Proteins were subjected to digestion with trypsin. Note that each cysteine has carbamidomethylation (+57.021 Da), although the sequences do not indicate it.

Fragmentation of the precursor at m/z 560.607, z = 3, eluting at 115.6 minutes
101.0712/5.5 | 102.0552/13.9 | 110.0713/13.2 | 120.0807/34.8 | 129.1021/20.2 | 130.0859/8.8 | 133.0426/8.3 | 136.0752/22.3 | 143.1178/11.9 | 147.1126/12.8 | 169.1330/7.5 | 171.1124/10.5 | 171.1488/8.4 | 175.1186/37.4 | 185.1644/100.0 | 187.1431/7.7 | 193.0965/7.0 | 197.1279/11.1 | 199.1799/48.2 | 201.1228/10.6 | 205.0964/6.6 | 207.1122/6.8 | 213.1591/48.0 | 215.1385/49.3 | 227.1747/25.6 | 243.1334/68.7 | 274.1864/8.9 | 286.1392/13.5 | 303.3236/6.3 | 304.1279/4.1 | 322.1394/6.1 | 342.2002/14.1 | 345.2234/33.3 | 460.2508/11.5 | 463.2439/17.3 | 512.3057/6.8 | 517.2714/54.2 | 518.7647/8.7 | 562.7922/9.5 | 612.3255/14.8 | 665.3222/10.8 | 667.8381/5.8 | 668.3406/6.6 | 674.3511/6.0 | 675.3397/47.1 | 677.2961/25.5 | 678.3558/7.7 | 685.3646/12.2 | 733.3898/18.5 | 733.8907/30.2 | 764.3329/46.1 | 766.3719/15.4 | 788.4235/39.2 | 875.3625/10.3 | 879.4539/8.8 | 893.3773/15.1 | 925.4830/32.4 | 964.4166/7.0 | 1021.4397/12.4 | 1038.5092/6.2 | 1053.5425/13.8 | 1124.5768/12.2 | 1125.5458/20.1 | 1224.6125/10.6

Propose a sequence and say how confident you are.
1) LIVADFGAESCGDAVR	0.99

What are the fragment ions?
102.0552 imm E; 120.0807 imm F; 133.0426 imm C(cam); 175.1186 y1; 199.1799 a2; 227.1747 b2; 274.1864 y2; 286.1392 internal VAD; 345.2234 y3; 460.2508 y4; 512.3057 b5; 517.2714 y5; 677.2961 y6; 764.3329 y7; 875.3625 y8-H2O; 893.3773 y8; 964.4166 y9; 1021.4397 y10